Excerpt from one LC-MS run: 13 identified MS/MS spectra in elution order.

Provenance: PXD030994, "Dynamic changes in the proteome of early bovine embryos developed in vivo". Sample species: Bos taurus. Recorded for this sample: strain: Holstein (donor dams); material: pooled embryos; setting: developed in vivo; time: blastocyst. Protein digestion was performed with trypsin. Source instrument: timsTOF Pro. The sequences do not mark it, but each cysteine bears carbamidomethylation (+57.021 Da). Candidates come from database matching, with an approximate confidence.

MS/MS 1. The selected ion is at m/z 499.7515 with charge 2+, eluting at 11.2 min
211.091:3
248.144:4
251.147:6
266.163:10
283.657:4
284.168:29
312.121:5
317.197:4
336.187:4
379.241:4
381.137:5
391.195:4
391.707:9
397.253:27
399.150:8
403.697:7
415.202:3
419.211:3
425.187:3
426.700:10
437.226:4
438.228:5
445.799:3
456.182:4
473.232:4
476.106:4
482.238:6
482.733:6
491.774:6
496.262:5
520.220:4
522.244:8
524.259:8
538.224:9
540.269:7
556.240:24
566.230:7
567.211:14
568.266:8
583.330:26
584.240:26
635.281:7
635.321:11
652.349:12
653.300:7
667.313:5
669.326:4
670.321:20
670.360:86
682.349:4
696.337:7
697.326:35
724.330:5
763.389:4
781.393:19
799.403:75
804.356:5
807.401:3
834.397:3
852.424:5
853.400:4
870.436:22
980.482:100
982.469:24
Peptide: QAESWLHK
Confidence: confident, 99%
Formula: C45H67N13O13; Intensity explained: 50%; Backbone bonds with an ion: 7 of 7
Matched peaks: 670.360 [y5], 799.403 [y6], 697.326 [b6-H2O], 284.168 [y2], 397.253 [y3], 583.330 [y4], 584.240 [b5-H2O], 870.436 [y7], 781.393 [y6-H2O], 652.349 [y5-H2O], 426.700 [b7^2+], 524.259 [int SWLH], 399.150 [b4-NH3], 251.147 [int LH], 852.424 [y7-H2O], 379.241 [y3-H2O], 283.657 [y4-NH3^2+], 437.226 [int WLH]

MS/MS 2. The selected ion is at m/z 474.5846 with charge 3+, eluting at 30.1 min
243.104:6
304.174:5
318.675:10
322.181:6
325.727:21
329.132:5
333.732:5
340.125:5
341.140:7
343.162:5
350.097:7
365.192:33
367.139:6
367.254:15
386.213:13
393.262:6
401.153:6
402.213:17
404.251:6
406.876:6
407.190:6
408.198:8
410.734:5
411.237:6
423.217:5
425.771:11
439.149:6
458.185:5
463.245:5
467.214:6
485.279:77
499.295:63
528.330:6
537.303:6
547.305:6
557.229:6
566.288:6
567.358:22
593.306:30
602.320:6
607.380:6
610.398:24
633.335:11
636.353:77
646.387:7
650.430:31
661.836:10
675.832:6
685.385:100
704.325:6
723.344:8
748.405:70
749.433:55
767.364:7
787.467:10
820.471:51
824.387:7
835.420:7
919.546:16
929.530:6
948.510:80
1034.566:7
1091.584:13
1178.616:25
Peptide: VGSSGDVALHINPR
Confidence: confident, 99%
Formula: C60H100N20O20; Intensity explained: 36%; Backbone bonds with an ion: 11 of 13
Matched peaks: 636.353 [y5], 499.295 [y4], 749.433 [y6], 820.471 [y7], 365.192 [int HIN], 1178.616 [y11], 919.546 [y8], 1091.584 [y10], 386.213 [y3], 633.335 [y12^2+], 318.675 [y5^2+], 661.836 [y13^2+], 1034.566 [y9], 537.303 [y10-H2O^2+], 343.162 [int GDVA], 410.734 [y7^2+]

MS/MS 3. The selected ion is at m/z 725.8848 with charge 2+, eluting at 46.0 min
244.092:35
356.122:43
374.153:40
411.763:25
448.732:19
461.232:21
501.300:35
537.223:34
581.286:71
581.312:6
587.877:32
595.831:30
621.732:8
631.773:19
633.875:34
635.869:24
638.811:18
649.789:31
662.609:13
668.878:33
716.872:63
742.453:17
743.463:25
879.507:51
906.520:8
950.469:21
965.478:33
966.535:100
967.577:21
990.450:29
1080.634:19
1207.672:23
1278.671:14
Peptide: DQQLSHLQNLVR
Confidence: fairly confident, 90%
Formula: C61H103N21O20; Intensity explained: 34%; Backbone bonds with an ion: 5 of 11
Matched peaks: 966.535 [y8], 716.872 [p-H2O^2+], 879.507 [y7], 244.092 [b2], 595.831 [y10-NH3^2+], 1207.672 [y10], 950.469 [b8], 742.453 [y6]

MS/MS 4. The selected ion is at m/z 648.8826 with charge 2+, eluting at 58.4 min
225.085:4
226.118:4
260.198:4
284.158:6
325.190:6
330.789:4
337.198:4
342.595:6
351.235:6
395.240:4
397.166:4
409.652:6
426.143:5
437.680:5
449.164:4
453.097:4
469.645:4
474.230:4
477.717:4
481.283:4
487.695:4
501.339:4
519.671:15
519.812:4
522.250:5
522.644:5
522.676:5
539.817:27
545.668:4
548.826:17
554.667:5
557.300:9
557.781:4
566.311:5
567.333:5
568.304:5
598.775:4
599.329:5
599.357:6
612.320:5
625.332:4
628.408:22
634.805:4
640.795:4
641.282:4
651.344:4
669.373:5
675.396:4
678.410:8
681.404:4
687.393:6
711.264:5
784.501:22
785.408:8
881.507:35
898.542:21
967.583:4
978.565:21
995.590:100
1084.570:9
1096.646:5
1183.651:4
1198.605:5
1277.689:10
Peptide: LSTPNGVQVILR
Confidence: fairly confident, 90%
Formula: C57H101N17O17; Intensity explained: 51%; Backbone bonds with an ion: 5 of 11
Matched peaks: 995.590 [y9], 881.507 [y8-NH3], 539.817 [y10-H2O^2+], 628.408 [y5], 784.501 [y7], 978.565 [y9-NH3], 898.542 [y8], 548.826 [y10^2+], 284.158 [b3-H2O], 1096.646 [y10], 651.344 [b7-H2O]

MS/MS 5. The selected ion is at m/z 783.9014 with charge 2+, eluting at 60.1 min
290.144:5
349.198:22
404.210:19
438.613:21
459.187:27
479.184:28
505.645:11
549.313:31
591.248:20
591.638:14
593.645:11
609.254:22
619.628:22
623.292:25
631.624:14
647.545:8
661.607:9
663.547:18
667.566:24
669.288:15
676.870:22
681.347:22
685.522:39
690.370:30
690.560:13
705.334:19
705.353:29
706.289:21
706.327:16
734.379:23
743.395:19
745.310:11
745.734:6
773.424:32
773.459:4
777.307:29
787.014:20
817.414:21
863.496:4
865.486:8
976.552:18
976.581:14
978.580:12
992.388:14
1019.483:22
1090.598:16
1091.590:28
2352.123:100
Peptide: DTM(ox)LNIINSSITTK
Confidence: fairly confident, 90%
Formula: C65H115N17O25S; Intensity explained: 10%; Backbone bonds with an ion: 4 of 13
Matched peaks: 459.187 [b4-H2O], 817.414 [b7], 591.248 [b5], 1090.598 [y10], 976.581 [y9], 863.496 [y8]

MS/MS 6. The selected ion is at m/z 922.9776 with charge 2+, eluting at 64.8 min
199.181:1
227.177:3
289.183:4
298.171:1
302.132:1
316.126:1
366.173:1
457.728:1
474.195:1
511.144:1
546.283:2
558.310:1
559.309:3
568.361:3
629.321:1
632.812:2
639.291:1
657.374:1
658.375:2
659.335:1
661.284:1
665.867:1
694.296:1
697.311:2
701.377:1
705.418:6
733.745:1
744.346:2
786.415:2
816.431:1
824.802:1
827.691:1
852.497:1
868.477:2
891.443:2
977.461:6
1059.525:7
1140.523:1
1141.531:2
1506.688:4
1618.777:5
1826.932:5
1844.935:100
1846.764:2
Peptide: LIILDHYSQASEWAAK
Confidence: fairly confident, 90%
Formula: C85H129N21O25; Intensity explained: 70%; Backbone bonds with an ion: 5 of 15
Matched peaks: 1844.935 [p], 705.418 [b6], 977.461 [y9], 1618.777 [y14], 289.183 [y3], 568.361 [b5], 227.177 [b2], 868.477 [b7], 744.346 [y13-H2O^2+], 1140.523 [y10], 639.291 [y11^2+], 199.181 [a2]

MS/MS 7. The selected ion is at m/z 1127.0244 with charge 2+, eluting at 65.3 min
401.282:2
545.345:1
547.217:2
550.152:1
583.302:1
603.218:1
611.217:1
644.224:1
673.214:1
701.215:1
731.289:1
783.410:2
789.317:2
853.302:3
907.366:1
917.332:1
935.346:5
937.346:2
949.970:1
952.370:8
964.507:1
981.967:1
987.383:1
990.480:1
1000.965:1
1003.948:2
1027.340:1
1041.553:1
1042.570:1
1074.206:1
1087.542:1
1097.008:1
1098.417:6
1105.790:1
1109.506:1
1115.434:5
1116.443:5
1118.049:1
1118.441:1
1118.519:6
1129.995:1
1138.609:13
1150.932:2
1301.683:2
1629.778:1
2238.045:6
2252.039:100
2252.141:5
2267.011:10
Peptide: YQM(ox)GDQNVYPGPIDNSGLLR
Confidence: fairly confident, 90%
Formula: C97H149N27O33S; Intensity explained: 27%; Backbone bonds with an ion: 7 of 19
Matched peaks: 1138.609 [y11], 952.370 [b8], 1118.519 [p-NH3^2+], 1098.417 [b9-NH3], 1116.443 [b9 iso1], 1115.434 [b9], 935.346 [b8-NH3], 853.302 [b7], 1301.683 [y12], 401.282 [y3], 611.217 [b5], 1041.553 [y10], 545.345 [y5]

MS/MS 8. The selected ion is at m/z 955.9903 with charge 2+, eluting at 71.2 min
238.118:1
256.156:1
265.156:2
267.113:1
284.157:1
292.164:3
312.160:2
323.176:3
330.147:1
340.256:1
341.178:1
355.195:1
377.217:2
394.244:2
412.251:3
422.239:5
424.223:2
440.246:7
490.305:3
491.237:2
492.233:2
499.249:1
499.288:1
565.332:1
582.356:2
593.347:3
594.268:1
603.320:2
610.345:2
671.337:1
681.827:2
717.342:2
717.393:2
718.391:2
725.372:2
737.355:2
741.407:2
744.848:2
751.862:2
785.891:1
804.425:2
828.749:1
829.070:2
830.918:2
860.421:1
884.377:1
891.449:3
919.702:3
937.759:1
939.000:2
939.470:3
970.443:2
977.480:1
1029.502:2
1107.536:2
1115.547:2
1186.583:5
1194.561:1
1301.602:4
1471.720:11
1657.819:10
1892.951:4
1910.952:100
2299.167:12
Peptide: GPVSVGIDASHSSFFLYK
Confidence: fairly confident, 90%
Formula: C89H131N21O26; Intensity explained: 68%; Backbone bonds with an ion: 11 of 17
Matched peaks: 1910.952 [p], 1471.720 [y13], 1657.819 [y15], 440.246 [b5], 1186.583 [y10], 422.239 [b5-H2O], 1301.602 [y11], 412.251 [a5], 323.176 [b4-H2O], 292.164 [y2-H2O], 891.449 [y7], 582.356 [a7], 744.848 [b15^2+], 804.425 [y6], 610.345 [b7], 717.393 [y5], 1107.536 [b12], 725.372 [b8], 1115.547 [y9], 785.891 [y14^2+], 341.178 [b4], 1194.561 [b13], 284.157 [int PVS], 671.337 [b14^2+]

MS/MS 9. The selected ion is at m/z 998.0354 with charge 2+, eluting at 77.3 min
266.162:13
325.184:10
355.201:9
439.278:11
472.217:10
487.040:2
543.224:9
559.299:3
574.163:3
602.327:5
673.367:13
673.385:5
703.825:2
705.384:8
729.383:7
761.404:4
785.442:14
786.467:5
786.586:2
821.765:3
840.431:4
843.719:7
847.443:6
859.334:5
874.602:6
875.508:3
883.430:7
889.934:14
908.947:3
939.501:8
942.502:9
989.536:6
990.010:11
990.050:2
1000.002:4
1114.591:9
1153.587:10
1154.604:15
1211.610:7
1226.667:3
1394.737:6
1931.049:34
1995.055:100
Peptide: IPNIYAIGDVVAGPM(ox)LAHK
Confidence: fairly confident, 90%
Formula: C91H147N23O25S; Intensity explained: 39%; Backbone bonds with an ion: 8 of 18
Matched peaks: 1995.055 [p], 785.442 [b7], 325.184 [b3], 1153.587 [y11], 355.201 [y3], 939.501 [y9], 1394.737 [y14], 840.431 [y8], 1226.667 [b12]

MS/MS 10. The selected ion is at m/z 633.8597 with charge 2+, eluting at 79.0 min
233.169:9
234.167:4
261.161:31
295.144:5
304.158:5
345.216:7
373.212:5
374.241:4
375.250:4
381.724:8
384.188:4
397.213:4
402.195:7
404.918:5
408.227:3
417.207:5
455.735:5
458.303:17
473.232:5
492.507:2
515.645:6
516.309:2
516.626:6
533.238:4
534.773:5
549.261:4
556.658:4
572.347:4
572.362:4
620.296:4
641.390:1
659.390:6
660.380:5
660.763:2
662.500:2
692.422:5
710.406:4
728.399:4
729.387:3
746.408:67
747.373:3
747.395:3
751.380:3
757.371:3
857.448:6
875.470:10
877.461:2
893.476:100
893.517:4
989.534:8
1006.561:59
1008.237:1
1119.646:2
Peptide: FLLFSSNLAVR
Confidence: confident, 99%
Formula: C60H95N15O15; Intensity explained: 65%; Backbone bonds with an ion: 6 of 10
Matched peaks: 893.476 [y8], 746.408 [y7], 1006.561 [y9], 261.161 [b2], 458.303 [y4], 875.470 [y8-H2O], 989.534 [y9-NH3], 402.195 [int SSNL], 374.241 [b3], 728.399 [y7-H2O], 572.347 [y5], 729.387 [y7-NH3], 1119.646 [y10]

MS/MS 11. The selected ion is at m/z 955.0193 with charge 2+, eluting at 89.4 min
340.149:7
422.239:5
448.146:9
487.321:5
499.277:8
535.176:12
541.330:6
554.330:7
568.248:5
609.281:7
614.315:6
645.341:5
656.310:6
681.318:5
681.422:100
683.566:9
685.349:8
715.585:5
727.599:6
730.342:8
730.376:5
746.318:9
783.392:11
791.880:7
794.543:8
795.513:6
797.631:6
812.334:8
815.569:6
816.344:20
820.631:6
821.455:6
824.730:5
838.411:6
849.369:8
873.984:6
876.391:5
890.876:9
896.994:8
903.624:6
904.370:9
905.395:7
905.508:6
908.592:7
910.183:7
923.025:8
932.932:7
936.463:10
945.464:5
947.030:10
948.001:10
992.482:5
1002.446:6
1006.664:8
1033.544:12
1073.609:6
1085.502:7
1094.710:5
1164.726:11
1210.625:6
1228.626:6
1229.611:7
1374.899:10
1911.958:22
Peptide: SGQM(ox)DPLASVILPPNLLK
Confidence: fairly confident, 90%
Formula: C85H145N21O26S; Intensity explained: 36%; Backbone bonds with an ion: 7 of 17
Matched peaks: 681.422 [y6], 816.344 [b8], 535.176 [b5], 1164.726 [y11], 448.146 [int GQM(ox)D], 923.025 [p-CH4SO^2+], 1006.664 [y9], 1210.625 [b12-H2O], 873.984 [y16-H2O^2+], 1002.446 [b10], 1228.626 [b12], 422.239 [int LPPN], 487.321 [y4], 681.318 [b7-CH4SO]

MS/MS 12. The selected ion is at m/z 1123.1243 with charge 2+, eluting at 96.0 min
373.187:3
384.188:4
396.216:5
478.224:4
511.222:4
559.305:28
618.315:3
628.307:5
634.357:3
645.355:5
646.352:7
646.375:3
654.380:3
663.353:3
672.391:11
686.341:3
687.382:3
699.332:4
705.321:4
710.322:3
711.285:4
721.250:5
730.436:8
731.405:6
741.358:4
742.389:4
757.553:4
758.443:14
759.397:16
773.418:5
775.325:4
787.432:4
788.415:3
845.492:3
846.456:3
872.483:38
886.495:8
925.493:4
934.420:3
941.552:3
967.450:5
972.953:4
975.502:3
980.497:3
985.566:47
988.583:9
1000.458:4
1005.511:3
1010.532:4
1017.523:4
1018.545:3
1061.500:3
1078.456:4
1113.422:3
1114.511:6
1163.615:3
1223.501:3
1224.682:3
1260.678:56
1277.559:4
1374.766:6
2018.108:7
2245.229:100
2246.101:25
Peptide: AGVPASYLLIPAASYVLPEVSK
Confidence: fairly confident, 90%
Formula: C106H169N23O30; Intensity explained: 59%; Backbone bonds with an ion: 9 of 21
Matched peaks: 2245.229 [p], 1260.678 [y12], 985.566 [b10], 872.483 [b9], 559.305 [y5], 759.397 [b8], 672.391 [y6], 2018.108 [y19], 731.405 [a8], 396.216 [b5], 645.355 [int PASYLL], 628.307 [b7-H2O], 1224.682 [b13], 654.380 [y6-H2O], 1163.615 [y11], 687.382 [y13^2+]

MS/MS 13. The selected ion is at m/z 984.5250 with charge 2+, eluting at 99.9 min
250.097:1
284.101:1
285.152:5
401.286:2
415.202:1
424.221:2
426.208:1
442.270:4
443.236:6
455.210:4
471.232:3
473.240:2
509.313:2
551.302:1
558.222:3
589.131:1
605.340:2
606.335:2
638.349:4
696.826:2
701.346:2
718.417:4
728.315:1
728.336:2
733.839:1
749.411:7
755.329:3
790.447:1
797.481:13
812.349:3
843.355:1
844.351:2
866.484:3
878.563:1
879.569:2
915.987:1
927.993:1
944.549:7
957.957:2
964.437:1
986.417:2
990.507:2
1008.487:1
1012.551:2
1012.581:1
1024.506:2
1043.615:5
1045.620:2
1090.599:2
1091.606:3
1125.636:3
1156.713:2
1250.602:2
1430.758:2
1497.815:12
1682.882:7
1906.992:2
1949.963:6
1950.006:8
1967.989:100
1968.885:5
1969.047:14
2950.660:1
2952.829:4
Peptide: AVNWPEDIVFPALDILR
Confidence: fairly confident, 90%
Formula: C93H142N22O25; Intensity explained: 24%; Backbone bonds with an ion: 7 of 16
Matched peaks: 797.481 [y7], 1497.815 [y13], 749.411 [y13^2+], 944.549 [y8], 443.236 [a4], 285.152 [b3], 1043.615 [y9], 455.210 [int PEDI], 471.232 [b4], 812.349 [b7], 1024.506 [b9], 1156.713 [y10], 701.346 [int PEDIVF], 401.286 [y3], 1250.602 [b11-H2O]
Further peaks fit a co-eluting peptide: THGFDGLDLFFLYPGLR (2+, m/z 984.49): 442.270 [y4], 558.222 [b5], 605.340 [y5], 718.417 [y6], 843.355 [b8], 1012.551 [y8], 1125.636 [y9]